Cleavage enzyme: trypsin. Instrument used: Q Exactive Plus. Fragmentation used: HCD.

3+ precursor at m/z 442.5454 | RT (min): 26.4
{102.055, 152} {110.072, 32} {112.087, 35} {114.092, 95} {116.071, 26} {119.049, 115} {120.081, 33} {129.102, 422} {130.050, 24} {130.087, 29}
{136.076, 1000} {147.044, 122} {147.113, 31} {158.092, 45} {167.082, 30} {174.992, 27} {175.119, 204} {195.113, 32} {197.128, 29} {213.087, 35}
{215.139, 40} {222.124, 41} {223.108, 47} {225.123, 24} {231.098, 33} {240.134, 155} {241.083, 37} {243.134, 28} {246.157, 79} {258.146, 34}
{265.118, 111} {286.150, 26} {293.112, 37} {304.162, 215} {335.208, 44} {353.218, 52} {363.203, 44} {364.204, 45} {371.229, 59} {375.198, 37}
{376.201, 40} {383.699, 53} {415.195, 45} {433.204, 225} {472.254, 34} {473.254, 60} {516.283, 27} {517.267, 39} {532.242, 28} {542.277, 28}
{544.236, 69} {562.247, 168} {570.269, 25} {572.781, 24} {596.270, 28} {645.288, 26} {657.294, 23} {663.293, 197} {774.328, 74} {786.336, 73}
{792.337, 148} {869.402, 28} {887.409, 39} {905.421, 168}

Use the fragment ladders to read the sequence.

Precursor (3+) at m/z 442.5454: neutral mass 1324.614 Da.

y series (read from the C-terminus; start 19.018, water plus a proton):
y1 175.119: +156.101 = R
y2 304.162: +129.043 = E
y3 433.204: +129.042 = E
y4 562.247: +129.043 = E
y5 663.293: +101.046 = T
y6 792.337: +129.044 = E
y7 905.421: +113.084 = L/I
Difference between MH+ and the last y ion: 420.20 = a gap that this step does not resolve

Putting the steps together: [gap 420.20]LETEEER. This is not a full sequence. Any L could be I.

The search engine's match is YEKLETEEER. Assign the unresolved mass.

420.20: YEK, 420.201 by calculation
The peptide's calculated mass is 1324.615 Da.

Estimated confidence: almost certain
Ion assignments: 175.119 [y1], 304.162 [y2], 433.204 [y3], 562.247 [y4], 663.293 [y5], 792.337 [y6], 905.421 [y7], 517.267 [y8(2+)], 293.112 [b2], 158.092 [y1-NH3], 286.150 [y2-H2O], 415.195 [y3-H2O], 544.236 [y4-H2O], 645.288 [y5-H2O], 774.328 [y6-H2O], 887.409 [y7-H2O], 572.781 [y9-H2O(2+)], 516.283 [b4-H2O], 265.118 [a2], 213.087 [int(ET-H2O)], 215.139 [int(LE-CO)], 225.123 [int(LE-H2O)], 231.098 [int(ET)], 240.134 [int(EK-H2O)], 243.134 [int(LE)], 258.146 [int(EK)], 353.218 [int(EKL-H2O)], 371.229 [int(EKL)], 102.055 [immonium E], 112.087 [immonium R-NH3], 136.076 [immonium Y]